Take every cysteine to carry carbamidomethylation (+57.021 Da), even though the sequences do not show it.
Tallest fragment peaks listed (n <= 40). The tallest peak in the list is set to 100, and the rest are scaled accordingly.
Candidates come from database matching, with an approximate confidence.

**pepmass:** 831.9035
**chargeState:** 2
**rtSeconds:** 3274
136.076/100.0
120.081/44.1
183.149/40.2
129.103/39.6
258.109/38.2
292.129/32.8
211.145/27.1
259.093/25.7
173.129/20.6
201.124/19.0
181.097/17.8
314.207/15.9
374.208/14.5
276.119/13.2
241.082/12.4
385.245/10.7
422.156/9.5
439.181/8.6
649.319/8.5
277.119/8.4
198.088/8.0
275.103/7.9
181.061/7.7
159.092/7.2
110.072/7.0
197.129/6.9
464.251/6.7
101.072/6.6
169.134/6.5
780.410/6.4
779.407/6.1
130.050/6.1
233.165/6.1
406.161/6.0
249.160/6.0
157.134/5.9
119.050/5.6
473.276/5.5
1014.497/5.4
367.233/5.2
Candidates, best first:
- GYKFEEFLPIYQE (prob. 65%)
Interpreted peaks:
101.072: Q immonium
120.081: F immonium
130.050: y1-H2O
136.076: Y immonium
183.149: internal-LP-CO
211.145: internal-LP
258.109: y2-H2O
259.093: y2-NH3
276.119: y2
277.119: internal-FE
292.129: internal-YQ
374.208: internal-PIY
406.161: internal-FEE
422.156: y3-NH3
439.181: y3
649.319: y5
1014.497: b8

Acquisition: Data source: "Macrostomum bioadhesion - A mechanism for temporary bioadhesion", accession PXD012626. Material from Macrostomum lignano was analysed. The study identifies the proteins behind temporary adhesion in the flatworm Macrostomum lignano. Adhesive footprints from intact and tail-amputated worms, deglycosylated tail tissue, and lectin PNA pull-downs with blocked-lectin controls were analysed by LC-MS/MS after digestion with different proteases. Recorded for this sample: strain: DV1. Peptides were produced with trypsin as the protease. The mass spectrometer used was Q Exactive, with HCD as the fragmentation method.